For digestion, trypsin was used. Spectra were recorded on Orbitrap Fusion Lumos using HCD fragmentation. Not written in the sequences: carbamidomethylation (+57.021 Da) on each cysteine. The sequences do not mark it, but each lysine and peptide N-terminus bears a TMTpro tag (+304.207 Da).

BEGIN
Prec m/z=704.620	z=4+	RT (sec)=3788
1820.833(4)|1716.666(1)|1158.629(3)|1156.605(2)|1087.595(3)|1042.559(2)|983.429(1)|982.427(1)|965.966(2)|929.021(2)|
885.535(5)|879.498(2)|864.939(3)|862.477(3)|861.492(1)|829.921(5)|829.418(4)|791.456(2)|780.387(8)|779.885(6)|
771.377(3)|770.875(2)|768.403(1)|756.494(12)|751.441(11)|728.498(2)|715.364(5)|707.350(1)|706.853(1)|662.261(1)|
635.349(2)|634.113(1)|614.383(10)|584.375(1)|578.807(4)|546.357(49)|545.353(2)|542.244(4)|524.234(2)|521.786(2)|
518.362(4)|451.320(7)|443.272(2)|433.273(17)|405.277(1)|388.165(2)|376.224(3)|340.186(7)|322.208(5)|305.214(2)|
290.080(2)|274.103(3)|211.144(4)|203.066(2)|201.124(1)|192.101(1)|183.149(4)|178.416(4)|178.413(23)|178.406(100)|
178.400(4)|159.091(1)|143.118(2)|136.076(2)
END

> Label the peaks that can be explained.
- 451.32: y1 +K
- 614.38: y2 +Y
- 751.44: y3 +H
- 376.22: y3^2+
- 879.50: y4 +Q
- 1042.56: y5 +Y
- 521.79: y5^2+
- 1156.61: y6 +N
- 578.81: y6^2+
- 635.35: y7^2+ +L
- 715.36: y8^2+ +C
- 779.89: y9^2+ +E
- 829.42: y10^2+ +V
- 864.94: y11^2+ +A
- 965.97: y13^2+ +SD
- 433.27: b1 +Q
- 546.36: b2 +L
- 756.49: b4 +PL
- 885.54: b5 +E
- 1087.60: b7 +SD
- 1158.63: b8 +A
- 861.49: y4-18
- 862.48: y4-17
- 706.85: y8-17^2+
- 770.88: y9-18^2+
- 771.38: y9-17^2+
- 405.28: a1
- 518.36: a2
- 728.50: a4
- 183.15: int. LP-28
- 203.07: int. SD
- 211.14: int. LP
- 274.10: int. SDA
- 290.08: int. EC
- 340.19: int. PLE
- 388.17: int. CLN
- 542.24: int. PLESD
- 136.08: imm Y
- 305.21: tag ion
- 707.35: y8-17^2+ 13C
- 780.39: y9^2+ 13C
- 829.92: y10^2+ 13C

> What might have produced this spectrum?
QLPLESDAVECLNYQHYK, probability 0.99

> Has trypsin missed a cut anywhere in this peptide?
Zero.

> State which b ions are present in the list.
b1, b2, b4, b5, b7 and b8.

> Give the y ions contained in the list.
y1, y2, y3, y4, y5, y6, y7, y8, y9, y10, y11 and y13.